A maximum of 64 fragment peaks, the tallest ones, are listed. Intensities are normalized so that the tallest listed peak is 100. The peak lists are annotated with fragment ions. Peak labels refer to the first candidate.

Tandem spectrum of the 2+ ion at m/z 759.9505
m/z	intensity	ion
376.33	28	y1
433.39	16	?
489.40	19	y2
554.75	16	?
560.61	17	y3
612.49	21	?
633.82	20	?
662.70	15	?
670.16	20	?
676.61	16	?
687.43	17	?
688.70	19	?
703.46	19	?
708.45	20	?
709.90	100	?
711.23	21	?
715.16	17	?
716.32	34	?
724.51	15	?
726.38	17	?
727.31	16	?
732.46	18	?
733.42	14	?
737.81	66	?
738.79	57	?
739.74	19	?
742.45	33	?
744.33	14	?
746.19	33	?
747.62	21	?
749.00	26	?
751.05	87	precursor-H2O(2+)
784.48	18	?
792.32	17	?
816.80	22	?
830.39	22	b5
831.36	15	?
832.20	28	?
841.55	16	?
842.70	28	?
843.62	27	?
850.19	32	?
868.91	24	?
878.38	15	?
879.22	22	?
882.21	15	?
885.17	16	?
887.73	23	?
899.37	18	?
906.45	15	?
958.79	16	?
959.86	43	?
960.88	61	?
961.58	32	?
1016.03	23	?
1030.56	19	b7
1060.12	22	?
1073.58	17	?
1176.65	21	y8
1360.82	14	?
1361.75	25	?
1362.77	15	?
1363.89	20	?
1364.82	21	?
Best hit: (+229.16)-LMDQLEALK(+229.16) (about even, 60%)
Measured neutral mass: 1517.886 Da

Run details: Sample source (organism): Homo sapiens. The digesting enzyme was trypsin. Recorded with CID fragmentation (instrument: Orbitrap Fusion Lumos). Fragments were measured at unit resolution, so match them within 0.5 m/z.